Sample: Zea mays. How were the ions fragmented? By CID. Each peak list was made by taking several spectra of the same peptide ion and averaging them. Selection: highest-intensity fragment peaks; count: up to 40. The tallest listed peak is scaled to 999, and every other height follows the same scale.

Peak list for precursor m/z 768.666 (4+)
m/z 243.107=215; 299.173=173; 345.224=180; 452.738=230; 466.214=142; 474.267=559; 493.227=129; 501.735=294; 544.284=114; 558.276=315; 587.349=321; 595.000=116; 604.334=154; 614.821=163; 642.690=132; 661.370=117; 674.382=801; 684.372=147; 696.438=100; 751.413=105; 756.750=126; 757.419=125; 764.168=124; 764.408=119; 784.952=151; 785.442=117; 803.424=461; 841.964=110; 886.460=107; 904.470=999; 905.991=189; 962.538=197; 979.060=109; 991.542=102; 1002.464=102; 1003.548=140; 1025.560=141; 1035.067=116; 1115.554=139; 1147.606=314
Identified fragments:
b3 299.173
y3 345.224
y8^2 452.738
b8^2 466.214
y4 474.267
b9-NH3^2 493.227
b9^2 501.735
b10^2 558.276
y5 587.349
b11^2 614.821
b18^3 661.370
y6 674.382
p-H2O^4 764.168
p-NH3^4 764.408
b14^2 784.952
b14^2 13C 785.442
y7 803.424
b15^2 841.964
y8-H2O 886.460
y8 904.470
y18^2 979.060
b18^2 991.542
b9 1002.464
y9 1003.548
b19^2 1035.067
b10 1115.554
y11 1147.606
Interpretation: AINEKTC[Carbamidomethyl]NALLLKVNQ[Deamidated]IGSVTESIEAVR
Match probability: 75%
Competing matches: AINEKTC[Carbamidomethyl]NALLLKVN[Deamidated]QIGSVTESIEAVR (prob. 20%)
The peaks do not settle the modification site.
Protein: Enolase 1 (ENO1, P26301)
Protein positions: 342-369
Species: Zea mays